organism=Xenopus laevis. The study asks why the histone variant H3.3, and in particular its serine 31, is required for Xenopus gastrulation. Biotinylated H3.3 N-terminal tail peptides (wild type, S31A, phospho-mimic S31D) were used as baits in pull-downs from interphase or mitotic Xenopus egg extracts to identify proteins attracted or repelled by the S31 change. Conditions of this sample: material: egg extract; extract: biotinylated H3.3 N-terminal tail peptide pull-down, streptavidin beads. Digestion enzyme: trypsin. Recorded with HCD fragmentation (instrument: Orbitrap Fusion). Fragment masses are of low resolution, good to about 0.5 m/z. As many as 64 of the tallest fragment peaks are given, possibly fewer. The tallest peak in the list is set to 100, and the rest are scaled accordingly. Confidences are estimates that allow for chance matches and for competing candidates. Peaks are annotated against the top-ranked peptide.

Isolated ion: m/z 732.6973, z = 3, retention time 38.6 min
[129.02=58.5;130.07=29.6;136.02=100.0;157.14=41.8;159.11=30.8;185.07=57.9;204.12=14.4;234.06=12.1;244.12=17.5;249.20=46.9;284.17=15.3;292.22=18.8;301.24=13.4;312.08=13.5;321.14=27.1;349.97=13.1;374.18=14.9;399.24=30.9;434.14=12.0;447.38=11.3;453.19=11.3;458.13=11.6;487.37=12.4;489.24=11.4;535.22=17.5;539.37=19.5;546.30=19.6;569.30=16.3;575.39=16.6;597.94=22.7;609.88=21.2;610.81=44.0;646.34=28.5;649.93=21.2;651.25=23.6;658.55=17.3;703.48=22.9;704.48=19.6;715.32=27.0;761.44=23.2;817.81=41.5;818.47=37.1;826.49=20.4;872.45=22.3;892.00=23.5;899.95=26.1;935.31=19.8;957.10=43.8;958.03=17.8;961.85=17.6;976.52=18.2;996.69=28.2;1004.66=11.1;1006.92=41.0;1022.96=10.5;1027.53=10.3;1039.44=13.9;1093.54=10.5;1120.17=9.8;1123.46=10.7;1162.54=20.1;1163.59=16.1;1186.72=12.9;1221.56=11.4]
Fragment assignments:
mz,ion
129.02,y1-H2O
136.02,immonium Y
157.14,a2
159.11,immonium W
185.07,b2
204.12,y2
284.17,b3
399.24,b4
610.81,b12++
646.34,y5
761.44,y6
817.81,y15++
872.45,y7-NH3
935.31,b10
957.10,y17++
976.52,y8
1006.92,y18++
1162.54,y9
1163.59,y9 iso1
Sequence: SPVDYGTSAGVWSQDKWKGK - very high, 99%
Modifications: none | Elemental formula: C99H146N26O31 | Theoretical neutral mass: 2195.0647 Da | Mass error: +2.4 ppm | Intensity explained: 45% | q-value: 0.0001 | Precursor neutral mass: 2195.070 Da | Order not shown by the fragments: S1-P2, G6-G10, S13-Q14, K16-K18, G19-K20